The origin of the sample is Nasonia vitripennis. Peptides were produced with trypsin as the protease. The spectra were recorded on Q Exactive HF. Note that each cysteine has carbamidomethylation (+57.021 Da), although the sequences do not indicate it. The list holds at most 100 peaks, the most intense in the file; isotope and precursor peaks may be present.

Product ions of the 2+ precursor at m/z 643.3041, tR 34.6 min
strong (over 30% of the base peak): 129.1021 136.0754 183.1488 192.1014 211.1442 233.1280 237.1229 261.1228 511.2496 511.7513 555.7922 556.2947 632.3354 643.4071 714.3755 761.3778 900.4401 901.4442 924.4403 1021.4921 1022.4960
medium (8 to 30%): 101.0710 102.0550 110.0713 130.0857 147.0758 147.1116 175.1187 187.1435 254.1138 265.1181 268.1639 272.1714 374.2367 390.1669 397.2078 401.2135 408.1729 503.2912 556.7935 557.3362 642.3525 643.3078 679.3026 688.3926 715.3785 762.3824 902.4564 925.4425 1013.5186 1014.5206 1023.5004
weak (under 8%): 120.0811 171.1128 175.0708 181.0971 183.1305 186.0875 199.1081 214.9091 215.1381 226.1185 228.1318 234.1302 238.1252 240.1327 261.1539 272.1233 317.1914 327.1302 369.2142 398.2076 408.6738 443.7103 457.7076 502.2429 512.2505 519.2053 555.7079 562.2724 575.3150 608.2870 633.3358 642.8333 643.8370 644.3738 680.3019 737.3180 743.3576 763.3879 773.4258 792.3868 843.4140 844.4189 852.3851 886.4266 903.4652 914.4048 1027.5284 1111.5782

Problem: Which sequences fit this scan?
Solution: YTPYEESVAAR - 99%

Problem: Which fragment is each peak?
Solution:
511.2496 y9^2
1021.4921 y9
761.3778 y7
924.4403 y8
136.0754 immonium Y
237.1229 a2
511.7513 y9^2 isotope
1022.4960 y9 isotope
632.3354 y6
503.2912 y5
175.1187 y1
265.1181 b2
762.3824 y7 isotope
925.4425 y8 isotope
102.0550 immonium E
643.3078 parent^2
390.1669 int(PYE)
1023.5004 y9 2nd isotope
633.3358 y6 isotope
238.1252 a2 isotope
512.2505 y9^2 2nd isotope
502.2429 y9-H2O^2
763.3879 y7 2nd isotope
519.2053 int(PYEE)
317.1914 y3
Looks chimeric with: SSPLGEPNENLK/2 at m/z 642.83, with y1 147.1116, b2 175.0708, b3 272.1233, y3 374.2367, y6 714.3755, y7 843.4140, y8 900.4401, y9 1013.5186